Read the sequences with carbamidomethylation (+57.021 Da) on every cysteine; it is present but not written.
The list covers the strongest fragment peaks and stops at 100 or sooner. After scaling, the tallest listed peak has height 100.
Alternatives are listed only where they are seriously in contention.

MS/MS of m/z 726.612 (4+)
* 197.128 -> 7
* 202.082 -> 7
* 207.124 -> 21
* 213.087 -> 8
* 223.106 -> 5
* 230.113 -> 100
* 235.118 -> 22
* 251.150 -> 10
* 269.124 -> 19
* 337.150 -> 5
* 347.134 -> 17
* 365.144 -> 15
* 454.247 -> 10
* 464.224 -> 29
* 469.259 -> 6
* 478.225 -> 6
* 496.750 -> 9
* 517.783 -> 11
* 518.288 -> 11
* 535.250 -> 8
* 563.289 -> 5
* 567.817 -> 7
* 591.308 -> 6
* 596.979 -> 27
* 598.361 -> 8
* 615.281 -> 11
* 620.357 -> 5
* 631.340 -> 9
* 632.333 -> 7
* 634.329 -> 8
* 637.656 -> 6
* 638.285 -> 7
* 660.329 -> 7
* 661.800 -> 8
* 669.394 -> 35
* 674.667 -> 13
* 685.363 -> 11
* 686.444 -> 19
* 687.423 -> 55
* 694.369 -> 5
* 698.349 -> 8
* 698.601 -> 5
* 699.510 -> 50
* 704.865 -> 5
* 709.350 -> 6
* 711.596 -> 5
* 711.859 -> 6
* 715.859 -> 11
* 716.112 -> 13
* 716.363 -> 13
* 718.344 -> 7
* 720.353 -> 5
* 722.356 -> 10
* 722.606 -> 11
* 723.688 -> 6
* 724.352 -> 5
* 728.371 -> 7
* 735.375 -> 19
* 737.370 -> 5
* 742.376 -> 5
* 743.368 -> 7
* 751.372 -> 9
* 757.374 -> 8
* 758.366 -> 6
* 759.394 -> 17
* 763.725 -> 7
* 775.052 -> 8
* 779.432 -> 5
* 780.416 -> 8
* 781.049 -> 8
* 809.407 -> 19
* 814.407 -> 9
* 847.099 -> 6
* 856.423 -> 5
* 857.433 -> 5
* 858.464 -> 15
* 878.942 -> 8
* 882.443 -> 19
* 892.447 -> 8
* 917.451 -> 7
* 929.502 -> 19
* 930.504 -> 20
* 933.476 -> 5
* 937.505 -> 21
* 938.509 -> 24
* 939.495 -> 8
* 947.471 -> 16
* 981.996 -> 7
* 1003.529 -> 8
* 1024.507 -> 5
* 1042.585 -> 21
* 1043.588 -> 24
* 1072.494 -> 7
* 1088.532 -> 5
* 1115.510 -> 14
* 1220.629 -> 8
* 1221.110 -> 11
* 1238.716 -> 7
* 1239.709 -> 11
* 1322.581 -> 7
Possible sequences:
1) [Carbamyl]-ASYIHLQGSDLRPQFHQFTAVPHPN 99%
PTMs: carbamylation on the N-terminus | Calculated mass: 2902.4263 Da | Bond coverage: 15 of 24 | Protein: Serine/threonine-protein phosphatase 5 (PPP5C, P53041) | Organism: Homo sapiens | Order taken from the database: A1-S2, G8-D10, L11-F15, P22-H23, P24-N25
Peaks accounted for:
y(2)	230.113
y(4)	464.224
y(15)+++	596.979
y(8)	882.443
y(7)	735.375
y(21)+++	809.407
b(3)-H2O	347.134
b(16)++	947.471
b(3)	365.144
b(10)	1115.510
b(17)+++	674.667
b(5)	615.281
p-NH3++++ isotope	722.606
p-NH3++++	722.356
y(9)-H2O++	496.750
y(13)-H2O++	751.372
b(19)+++	757.374
y(2)-NH3	213.087
b(15)++	878.942
b(20)+++	781.049
y(6)	634.329
b(6)	728.371
b(2)	202.082
y(20)+++	763.725
y(7)-NH3	718.344
b(18)+++	723.688
b(4)	478.225
y(22)+++	847.099
a(3)	337.150
y(18)++	1024.507
y(5)	563.289
y(19)++	1088.532
b(7)	856.423

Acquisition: The sample is from Homo sapiens. Sample conditions: strain: BT-474; material: cultured breast cancer cells; extract: full proteome, hydrophilic strong anion exchange fractionation; fraction: 7. Fragmentation was done with HCD.